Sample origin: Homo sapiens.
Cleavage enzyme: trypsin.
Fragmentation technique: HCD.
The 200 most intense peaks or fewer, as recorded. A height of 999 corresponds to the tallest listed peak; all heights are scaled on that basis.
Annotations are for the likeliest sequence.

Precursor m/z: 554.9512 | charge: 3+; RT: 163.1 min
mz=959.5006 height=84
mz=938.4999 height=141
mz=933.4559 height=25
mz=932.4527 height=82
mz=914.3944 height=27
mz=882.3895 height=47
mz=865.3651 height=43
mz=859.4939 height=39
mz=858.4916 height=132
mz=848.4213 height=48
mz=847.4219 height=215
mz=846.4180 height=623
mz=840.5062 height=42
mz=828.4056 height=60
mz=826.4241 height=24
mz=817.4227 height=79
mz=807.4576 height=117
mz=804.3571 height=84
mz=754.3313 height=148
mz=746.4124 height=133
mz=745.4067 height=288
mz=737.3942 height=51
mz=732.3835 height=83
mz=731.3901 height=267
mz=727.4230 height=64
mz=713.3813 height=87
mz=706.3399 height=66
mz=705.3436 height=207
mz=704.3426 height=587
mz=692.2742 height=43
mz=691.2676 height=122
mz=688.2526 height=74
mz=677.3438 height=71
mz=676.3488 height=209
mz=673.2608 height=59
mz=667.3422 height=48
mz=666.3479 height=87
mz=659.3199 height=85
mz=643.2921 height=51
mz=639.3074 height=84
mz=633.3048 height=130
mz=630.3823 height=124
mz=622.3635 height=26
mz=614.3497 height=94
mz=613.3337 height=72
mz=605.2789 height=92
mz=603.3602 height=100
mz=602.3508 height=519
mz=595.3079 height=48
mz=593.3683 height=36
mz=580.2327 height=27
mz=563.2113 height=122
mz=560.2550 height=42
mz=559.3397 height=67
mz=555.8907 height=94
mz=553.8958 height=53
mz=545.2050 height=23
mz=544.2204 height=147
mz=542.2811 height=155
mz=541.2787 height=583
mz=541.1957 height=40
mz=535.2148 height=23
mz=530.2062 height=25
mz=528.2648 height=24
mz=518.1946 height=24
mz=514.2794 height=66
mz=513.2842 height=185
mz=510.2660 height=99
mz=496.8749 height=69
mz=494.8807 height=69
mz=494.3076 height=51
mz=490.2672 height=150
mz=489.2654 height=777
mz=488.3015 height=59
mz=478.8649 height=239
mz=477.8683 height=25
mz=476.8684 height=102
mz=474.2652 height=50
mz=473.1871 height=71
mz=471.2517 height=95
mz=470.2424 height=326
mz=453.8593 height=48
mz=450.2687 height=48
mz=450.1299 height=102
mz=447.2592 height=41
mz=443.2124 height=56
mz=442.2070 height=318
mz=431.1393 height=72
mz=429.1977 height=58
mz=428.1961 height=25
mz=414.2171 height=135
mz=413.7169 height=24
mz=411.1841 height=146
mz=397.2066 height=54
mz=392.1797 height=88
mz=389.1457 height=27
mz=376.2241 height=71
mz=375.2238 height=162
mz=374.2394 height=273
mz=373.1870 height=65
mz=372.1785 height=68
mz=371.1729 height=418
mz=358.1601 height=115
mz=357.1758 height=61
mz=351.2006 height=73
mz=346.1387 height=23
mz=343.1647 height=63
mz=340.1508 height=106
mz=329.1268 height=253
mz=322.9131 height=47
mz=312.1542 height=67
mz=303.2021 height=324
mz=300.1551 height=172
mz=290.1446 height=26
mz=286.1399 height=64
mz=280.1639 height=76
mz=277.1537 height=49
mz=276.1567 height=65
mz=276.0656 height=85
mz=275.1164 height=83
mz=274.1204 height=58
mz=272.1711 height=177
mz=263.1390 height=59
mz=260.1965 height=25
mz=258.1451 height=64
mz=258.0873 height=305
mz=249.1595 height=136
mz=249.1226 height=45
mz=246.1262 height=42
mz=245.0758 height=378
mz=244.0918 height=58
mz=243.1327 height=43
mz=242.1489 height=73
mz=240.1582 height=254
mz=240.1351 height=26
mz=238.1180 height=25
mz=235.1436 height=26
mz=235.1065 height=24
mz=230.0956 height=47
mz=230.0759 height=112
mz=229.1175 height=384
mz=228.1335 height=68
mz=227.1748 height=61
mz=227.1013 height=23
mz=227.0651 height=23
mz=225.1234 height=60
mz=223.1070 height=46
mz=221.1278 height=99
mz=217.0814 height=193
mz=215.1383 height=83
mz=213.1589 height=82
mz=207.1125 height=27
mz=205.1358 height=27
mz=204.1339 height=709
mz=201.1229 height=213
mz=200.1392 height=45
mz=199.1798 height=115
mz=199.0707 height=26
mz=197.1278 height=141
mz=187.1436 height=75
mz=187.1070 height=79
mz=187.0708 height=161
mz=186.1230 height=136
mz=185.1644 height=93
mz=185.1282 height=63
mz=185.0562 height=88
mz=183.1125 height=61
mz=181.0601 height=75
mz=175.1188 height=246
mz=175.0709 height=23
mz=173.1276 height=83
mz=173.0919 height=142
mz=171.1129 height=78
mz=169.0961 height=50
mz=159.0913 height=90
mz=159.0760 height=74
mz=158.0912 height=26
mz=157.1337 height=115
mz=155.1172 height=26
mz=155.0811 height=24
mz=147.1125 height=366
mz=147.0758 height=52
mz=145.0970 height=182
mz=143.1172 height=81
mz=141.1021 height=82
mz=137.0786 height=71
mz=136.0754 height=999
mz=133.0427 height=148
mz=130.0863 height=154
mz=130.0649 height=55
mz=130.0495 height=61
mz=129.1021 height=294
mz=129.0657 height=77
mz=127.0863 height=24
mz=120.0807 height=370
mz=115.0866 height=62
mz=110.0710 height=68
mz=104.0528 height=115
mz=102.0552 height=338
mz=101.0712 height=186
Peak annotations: immonium E = 102.0552, y1-H2O = 129.1021, y1-NH3 = 130.0863, immonium C(cam) = 133.0427, immonium Y = 136.0754, immonium Y 13C = 137.0786, a2 = 141.1021, y1 = 147.1125, b2 = 169.0961, y2-H2O = 186.1230, y2-NH3 = 187.1070, y2 = 204.1339, y2 13C = 205.1358, internal AVG = 228.1335, internal DAV = 286.1399, internal IDA = 300.1551, y3 = 303.2021, b3 = 329.1268, internal IDE-H2O = 340.1508, internal IDE = 358.1601, internal PC[+57.0215]I = 371.1729, internal PC[+57.0215]I 13C = 372.1785, internal C[+57.0215]IV = 373.1870, y4 = 374.2394, internal IVY = 376.2241, internal YID = 392.1797, a4 = 414.2171, internal EIDA = 429.1977, b4 = 442.2070, b4 13C = 443.2124, internal PC[+57.0215]IV = 470.2424, y5-H2O = 471.2517, internal DEID = 473.1871, y5 = 489.2654, y5 13C = 490.2672, a5 = 513.2842, b5 = 541.2787, b5 13C = 542.2811, y6 = 602.3508, internal PC[+57.0215]IVY = 633.3048, a6 = 676.3488, b6 = 704.3426, b6 13C = 705.3436, y7-H2O = 713.3813, y7 = 731.3901, b7 = 817.4227, y8-H2O = 828.4056, y8 = 846.4180, y8 13C = 847.4219, y8 13C2 = 848.4213, b8 = 932.4527, b8 13C = 933.4559, y9 = 959.5006
Matches:
1) APC[+57.0215]IVYIDEIDAVGK - 0.99
Mods: carbamidomethylation on C3; Error: -1.0 ppm; Bonds covered: 13 of 14; Protein match: Mitochondrial inner membrane m-AAA protease component paraplegin (SPG7, Q9UQ90); Protein positions: 401-415; Taxon: Homo sapiens; Measured neutral mass: 1661.832 Da